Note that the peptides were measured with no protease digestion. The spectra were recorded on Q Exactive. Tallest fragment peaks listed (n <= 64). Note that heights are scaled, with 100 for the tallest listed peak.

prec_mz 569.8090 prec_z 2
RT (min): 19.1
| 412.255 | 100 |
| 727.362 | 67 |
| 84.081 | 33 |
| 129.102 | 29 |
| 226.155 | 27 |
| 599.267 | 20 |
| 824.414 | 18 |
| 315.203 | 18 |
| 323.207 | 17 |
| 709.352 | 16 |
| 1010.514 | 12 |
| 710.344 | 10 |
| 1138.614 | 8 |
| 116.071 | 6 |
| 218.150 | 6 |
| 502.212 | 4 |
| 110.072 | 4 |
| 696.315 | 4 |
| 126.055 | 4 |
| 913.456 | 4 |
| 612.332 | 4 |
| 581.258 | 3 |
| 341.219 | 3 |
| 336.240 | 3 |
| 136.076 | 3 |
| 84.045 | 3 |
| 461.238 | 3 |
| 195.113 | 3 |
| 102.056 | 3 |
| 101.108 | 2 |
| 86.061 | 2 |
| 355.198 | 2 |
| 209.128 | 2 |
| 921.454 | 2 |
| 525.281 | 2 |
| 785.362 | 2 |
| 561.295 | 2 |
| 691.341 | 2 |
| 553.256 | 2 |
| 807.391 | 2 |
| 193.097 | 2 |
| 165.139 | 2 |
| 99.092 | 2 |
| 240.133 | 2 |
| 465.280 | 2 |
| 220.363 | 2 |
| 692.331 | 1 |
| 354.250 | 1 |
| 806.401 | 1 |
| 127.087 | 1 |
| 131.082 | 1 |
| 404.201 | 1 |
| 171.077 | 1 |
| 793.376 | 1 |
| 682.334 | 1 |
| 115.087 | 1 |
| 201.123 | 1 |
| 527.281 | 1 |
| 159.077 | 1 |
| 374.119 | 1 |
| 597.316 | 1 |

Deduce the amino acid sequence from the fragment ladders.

Charge 2+ and m/z 569.8090 put the neutral mass of the precursor at 1137.603 Da.

The y series is read from the C-terminus and starts from water plus a proton (19.018):
y2 218.150: +199.132 = a gap that fits A + K (order open)
y3 315.203: +97.053 = P
y4 412.255: +97.052 = P
y5 527.281: +115.026 = D
y7 785.362: +258.081 = a gap consistent with E + E
y8 913.456: +128.094 = K
y9 1010.514: +97.058 = P
Subtract the last y ion from the whole peptide (MH+): 128.10 = K

The b series goes from the N-terminus, and its starting value is a proton (1.007):
b2 226.155: +225.148 = a gap that fits K + P (order open)
b3 354.250: +128.095 = K
b5 612.332: +258.082 = a gap consistent with E + E
b6 727.362: +115.030 = D
b7 824.414: +97.052 = P
Remaining mass between the last b ion and MH+ - H2O: 296.19 = a gap, left open

So far the sequence reads KPK[258.082]DPP[199.132], with masses in place of the unread parts.

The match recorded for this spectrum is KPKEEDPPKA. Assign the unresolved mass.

258.082 Da is EE, whose residues add up to 258.085.
199.132 Da is KA, whose residues add up to 199.132.
The whole peptide comes to 1137.603 Da, against 1137.603 measured.

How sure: 0.99
Peaks accounted for:
immonium E-18	84.045
immonium K-17	84.081
a1	101.108
immonium E	102.056
int(PP)	195.113
y2-17	201.123
b2-17	209.128
y2	218.150
b2	226.155
y3	315.203
int(PPK)	323.207
b3-18	336.240
b3	354.250
int(PKE)	355.198
int(EED)	374.119
b7-17^2+	404.201
y4	412.255
b8^2+	461.238
b4-18	465.280
int(KEED)	502.212
b9^2+	525.281
y5	527.281
p-17^2+	561.295
int(PKEED)	599.267
b5	612.332
int(PKEEDP)	696.315
b6-18	709.352
b6	727.362
y7	785.362
b7-18	806.401
b7-17	807.391
b7	824.414
y8	913.456
y9	1010.514
p	1138.614